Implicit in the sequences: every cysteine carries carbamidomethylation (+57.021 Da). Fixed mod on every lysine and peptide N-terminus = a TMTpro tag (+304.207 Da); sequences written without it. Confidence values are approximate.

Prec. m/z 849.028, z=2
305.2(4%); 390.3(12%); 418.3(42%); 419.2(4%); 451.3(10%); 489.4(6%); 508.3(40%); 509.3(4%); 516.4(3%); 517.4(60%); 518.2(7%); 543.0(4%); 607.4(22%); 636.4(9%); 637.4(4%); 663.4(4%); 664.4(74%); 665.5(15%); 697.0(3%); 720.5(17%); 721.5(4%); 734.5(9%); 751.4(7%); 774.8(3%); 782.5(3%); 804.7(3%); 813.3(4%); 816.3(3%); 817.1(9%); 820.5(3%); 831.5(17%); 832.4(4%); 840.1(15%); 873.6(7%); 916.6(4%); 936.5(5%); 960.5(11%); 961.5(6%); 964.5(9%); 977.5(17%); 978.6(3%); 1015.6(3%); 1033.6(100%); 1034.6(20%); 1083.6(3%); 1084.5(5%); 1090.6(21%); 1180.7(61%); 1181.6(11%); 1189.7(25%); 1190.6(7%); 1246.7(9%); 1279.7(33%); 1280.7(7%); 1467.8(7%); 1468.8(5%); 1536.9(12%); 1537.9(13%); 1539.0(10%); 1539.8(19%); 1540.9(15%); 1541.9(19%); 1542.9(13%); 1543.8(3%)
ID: LVFPSEIVGK (99%)
Modifications: only the fixed ones; Chemical formula: C68[13C]14H135N13[15N]4O20; Calculated mass: 1696.0420 Da; Share of listed intensity explained: 77%; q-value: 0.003; Taxon: Homo sapiens; Precursor neutral mass: 1696.041 Da
Assigned peaks:
390.3  a1
418.3  b1
419.2  b1 isotope
451.3  y1
489.4  a2
508.3  y2
509.3  y2 isotope
517.4  b2
518.2  b2 isotope
607.4  y3
636.4  a3
664.4  b3
665.5  b3 isotope
720.5  y4
721.5  y4 isotope
820.5  a5
831.5  y5-18 or b5-17
840.1  parent-18^2
936.5  y6
960.5  b6-17
961.5  b6-17 isotope
977.5  b6
978.6  b6 isotope
1015.6  y7-18
1033.6  y7
1034.6  y7 isotope
1090.6  b7
1180.7  y8
1181.6  y8 isotope
1189.7  b8
1190.6  b8 isotope
1246.7  b9
1279.7  y9
1280.7  y9 isotope

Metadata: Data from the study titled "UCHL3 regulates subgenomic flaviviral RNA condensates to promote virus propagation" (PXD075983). This sample is of Homo sapiens origin. Recorded for this sample: strain: HEK293; material: streptavidin pulldown of cell lysate; extract: biotinylated proteins (BASU proximity labelling, streptavidin enrichment); mixed conditions: ZIKV sfRNA-BoxB or control RNA motif, Zika virus or mock infection. Protease used: trypsin. Measured on Q Exactive HF (CID). MS2 resolution: low (0.5 m/z tolerance).